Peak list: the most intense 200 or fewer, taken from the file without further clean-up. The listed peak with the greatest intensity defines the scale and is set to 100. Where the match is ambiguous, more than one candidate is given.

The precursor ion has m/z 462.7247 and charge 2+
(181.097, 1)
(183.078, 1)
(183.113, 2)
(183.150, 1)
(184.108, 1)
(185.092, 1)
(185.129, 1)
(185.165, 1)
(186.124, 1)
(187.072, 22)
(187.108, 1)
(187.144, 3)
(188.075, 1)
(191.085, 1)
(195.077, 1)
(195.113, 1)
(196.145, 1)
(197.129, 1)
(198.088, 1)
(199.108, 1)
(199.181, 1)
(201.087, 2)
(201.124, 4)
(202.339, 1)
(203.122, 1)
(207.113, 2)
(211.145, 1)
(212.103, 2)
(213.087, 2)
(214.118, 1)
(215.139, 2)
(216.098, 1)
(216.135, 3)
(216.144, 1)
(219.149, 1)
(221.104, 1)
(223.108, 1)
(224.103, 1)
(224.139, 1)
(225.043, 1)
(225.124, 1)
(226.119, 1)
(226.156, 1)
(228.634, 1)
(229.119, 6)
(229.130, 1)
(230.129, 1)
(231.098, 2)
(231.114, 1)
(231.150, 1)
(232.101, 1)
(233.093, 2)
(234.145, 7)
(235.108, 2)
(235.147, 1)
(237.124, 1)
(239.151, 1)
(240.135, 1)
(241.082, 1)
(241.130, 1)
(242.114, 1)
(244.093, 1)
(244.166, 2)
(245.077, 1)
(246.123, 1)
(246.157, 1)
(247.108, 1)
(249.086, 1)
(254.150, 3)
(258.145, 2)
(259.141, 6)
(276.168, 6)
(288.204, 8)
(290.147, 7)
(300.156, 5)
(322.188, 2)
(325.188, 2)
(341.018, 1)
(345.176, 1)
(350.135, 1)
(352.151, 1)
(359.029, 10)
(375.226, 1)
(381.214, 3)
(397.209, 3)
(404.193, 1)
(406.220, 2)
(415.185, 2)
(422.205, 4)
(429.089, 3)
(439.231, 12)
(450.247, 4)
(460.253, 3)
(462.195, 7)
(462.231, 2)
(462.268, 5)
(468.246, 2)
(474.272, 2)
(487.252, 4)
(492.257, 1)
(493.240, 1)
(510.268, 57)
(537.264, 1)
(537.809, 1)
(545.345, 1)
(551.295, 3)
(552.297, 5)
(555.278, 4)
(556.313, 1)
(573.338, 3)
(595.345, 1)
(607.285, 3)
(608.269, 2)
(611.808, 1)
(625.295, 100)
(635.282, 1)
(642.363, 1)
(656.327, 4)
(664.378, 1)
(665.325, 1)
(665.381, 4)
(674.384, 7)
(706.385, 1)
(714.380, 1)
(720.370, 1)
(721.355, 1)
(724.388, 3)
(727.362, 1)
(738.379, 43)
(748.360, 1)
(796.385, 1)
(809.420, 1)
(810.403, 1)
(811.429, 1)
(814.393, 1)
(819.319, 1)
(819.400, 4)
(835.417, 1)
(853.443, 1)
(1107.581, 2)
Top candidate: DALDAYTR
Assignment confidence: very high, 99%
Next best: nothing close
Elemental formula: C39H61N11O15
Mass error: -0.0 ppm
Matched intensity: 59%
Backbone bonds with an ion: 6 of 7
From protein: General transcriptional corepressor CYC8 (CYC8, P14922)
Protein's organism: Saccharomyces cerevisiae
Precursor neutral mass: 923.435 Da
Residues whose order the peaks leave open: T7-R8
Fragment matches: 276.168 y2, 439.231 y3, 510.268 y4, 625.295 y5, 738.379 y6, 809.420 y7, 187.072 b2, 300.156 b3, 415.185 b4, 259.141 y2-17, 422.205 y3-17, 492.257 y4-18, 493.240 y4-17, 607.285 y5-18, 608.269 y5-17, 720.370 y6-18, 721.355 y6-17, 185.129 int AL, 201.124 int LD-28, 207.113 int AY-28, 229.119 int LD, 235.108 int AY, 350.135 int DAY, 188.075 b2 13C

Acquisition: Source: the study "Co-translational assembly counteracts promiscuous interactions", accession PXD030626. Sample origin: Saccharomyces cerevisiae. Experimental condition: material: affinity pull-down eluate. The sample was digested using trypsin. Source instrument: Orbitrap Fusion Lumos. The peak lists were processed by MaxQuant, which moves fragments of known charge to their 1+ m/z.